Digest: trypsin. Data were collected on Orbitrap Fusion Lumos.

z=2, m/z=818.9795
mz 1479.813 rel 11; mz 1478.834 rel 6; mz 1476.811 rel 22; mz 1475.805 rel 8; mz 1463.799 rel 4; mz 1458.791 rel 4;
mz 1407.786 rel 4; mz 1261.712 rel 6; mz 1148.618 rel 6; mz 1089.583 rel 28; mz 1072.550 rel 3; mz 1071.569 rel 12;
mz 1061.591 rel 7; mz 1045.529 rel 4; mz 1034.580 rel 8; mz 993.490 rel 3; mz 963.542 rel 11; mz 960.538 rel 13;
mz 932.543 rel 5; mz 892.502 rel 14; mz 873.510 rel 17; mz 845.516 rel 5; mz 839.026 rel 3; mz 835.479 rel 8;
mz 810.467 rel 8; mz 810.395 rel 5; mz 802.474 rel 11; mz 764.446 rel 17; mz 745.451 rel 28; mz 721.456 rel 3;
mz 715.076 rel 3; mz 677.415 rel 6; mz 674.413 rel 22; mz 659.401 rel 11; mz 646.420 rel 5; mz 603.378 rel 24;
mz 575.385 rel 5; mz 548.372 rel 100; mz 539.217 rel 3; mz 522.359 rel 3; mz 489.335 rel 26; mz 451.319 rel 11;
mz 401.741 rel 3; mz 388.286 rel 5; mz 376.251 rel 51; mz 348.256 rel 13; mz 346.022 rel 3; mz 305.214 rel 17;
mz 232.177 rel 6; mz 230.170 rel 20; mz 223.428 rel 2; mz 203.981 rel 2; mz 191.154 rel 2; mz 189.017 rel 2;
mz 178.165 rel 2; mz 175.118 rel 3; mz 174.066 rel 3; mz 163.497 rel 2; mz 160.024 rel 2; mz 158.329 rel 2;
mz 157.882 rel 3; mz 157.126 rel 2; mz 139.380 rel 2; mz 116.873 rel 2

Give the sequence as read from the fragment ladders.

Converting the precursor at m/z 818.9795 (2+) to neutral mass gives 1635.944 Da.

From the C-terminus, the y series, with water plus one proton (19.018) as its origin:
y1 451.319: +432.301 = K(+304.21)
y2 548.372: +97.053 = P
y3 677.415: +129.043 = E
y4 764.446: +87.031 = S
y5 835.479: +71.033 = A
y6 892.502: +57.023 = G
y7 963.542: +71.040 = A
y8 1034.580: +71.038 = A
y9 1148.618: +114.038 = N
y10 1261.712: +113.094 = L/I
From the last y ion up to MH+: 375.24 = A with the terminal +304.21

b-ion ladder, read starting at the N-terminus, from a single proton (1.007):
b1 376.251: +375.244 = A with the terminal +304.21
b2 489.335: +113.084 = L/I
b3 603.378: +114.043 = N
b4 674.413: +71.035 = A
b5 745.451: +71.038 = A
b6 802.474: +57.023 = G
b7 873.510: +71.036 = A
b8 960.538: +87.028 = S
b9 1089.583: +129.045 = E
MH+ - H2O - last b ion: 529.36 = a gap that may be K(+304.21) + P (this step gives no order)

The spectrum matches [TMTpro]-AINAAGASEPK[TMTpro], whose calculated mass is 1635.944 Da. Caveat: nothing in these steps tells L from I.

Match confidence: 99%
Peak identities: {"y1 +K[TMTpro]": 451.32, "y2 +P": 548.37, "y3 +E": 677.42, "y4 +S": 764.45, "y5 +A": 835.48, "y6 +G": 892.50, "y7 +A": 963.54, "y8 +A": 1034.58, "y9 +N": 1148.62, "y10 +I": 1261.71, "b1 +[TMTpro]-A": 376.25, "b2 +I": 489.34, "b3 +N": 603.38, "b4 +A": 674.41, "b5 +A": 745.45, "b6 +G": 802.47, "b7 +A": 873.51, "b8 +S": 960.54, "b9 +E": 1089.58, "y3-18": 659.40, "b9-18": 1071.57, "b9-17": 1072.55, "a1": 348.26, "a3": 575.39, "a4": 646.42, "a7": 845.52, "a8": 932.54, "a9": 1061.59, "parent-17(2+)": 810.47, "cleaved tag": 305.21}